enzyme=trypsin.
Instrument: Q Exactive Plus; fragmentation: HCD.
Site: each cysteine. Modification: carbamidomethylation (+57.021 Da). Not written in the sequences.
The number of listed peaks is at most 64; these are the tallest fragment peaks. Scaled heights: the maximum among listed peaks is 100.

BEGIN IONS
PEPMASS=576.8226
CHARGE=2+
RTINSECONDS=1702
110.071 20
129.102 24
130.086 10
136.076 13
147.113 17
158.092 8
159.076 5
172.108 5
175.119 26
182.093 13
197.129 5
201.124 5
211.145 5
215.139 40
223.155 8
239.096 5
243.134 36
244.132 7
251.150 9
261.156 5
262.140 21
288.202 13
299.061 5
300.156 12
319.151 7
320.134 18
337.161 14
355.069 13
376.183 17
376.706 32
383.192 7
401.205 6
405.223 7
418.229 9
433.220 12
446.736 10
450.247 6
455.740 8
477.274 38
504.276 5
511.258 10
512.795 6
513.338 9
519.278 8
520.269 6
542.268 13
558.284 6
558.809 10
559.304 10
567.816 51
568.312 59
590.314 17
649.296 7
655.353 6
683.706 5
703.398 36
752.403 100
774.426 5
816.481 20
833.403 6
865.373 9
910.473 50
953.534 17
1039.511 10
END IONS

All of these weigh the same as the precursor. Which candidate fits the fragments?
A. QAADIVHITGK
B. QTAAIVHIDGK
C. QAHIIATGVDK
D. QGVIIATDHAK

Answer: C

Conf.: firm, 99%
Fragment annotation:
  568.312 precursor-NH3++
  567.816 precursor-H2O++
  477.274 y9++
  703.398 y7+
  129.102 y1-H2O+
  262.140 y2+
  110.071 imm. H
  816.481 y8+
  320.134 b3-NH3+
  147.113 y1+
  590.314 y6+
  953.534 y9+
  337.161 b3+
  182.093 b2-H2O+
  433.220 b4-NH3+
  130.086 y1-NH3+
  418.229 y4+
  251.150 HI internal
  223.155 HI-CO internal
  519.278 y5+
  244.132 y2-H2O+
  319.151 b3-H2O+
  512.795 y10++
  450.247 b4+
  401.205 y4-NH3+
  774.426 b8-H2O+
  159.076 TG internal
  504.276 y10-NH3++
  172.108 a2+
Apparently also in the isolation window: LEGTPLTHER, charge 2, m/z 576.80; its peaks: y1+ 175.119, b2+ 243.134, b3+ 300.156, y4+ 542.268, y5+ 655.353, y6+ 752.403, y8+ 910.473, y9+ 1039.511